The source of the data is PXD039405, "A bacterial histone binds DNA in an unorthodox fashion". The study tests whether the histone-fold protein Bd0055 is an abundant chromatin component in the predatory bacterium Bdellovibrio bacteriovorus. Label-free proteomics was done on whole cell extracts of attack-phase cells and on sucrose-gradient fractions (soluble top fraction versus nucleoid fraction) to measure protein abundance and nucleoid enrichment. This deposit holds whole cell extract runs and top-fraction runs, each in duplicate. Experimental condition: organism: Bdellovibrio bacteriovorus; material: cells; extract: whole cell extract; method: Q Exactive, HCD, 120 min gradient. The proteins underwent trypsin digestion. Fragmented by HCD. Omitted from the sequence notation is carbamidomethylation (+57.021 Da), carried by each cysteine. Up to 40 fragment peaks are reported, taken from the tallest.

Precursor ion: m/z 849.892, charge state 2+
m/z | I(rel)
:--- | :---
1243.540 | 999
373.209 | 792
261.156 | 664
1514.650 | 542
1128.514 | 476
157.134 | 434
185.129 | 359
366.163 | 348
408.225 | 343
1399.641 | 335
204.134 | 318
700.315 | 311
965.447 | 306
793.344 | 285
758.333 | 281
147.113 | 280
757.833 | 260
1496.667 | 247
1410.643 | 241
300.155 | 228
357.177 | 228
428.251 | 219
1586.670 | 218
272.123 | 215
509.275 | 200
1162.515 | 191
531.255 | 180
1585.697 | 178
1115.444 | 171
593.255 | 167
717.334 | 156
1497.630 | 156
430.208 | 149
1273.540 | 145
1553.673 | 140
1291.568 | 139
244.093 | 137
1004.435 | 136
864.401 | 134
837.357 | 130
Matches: unassigned
Observed mass: 1697.769 Da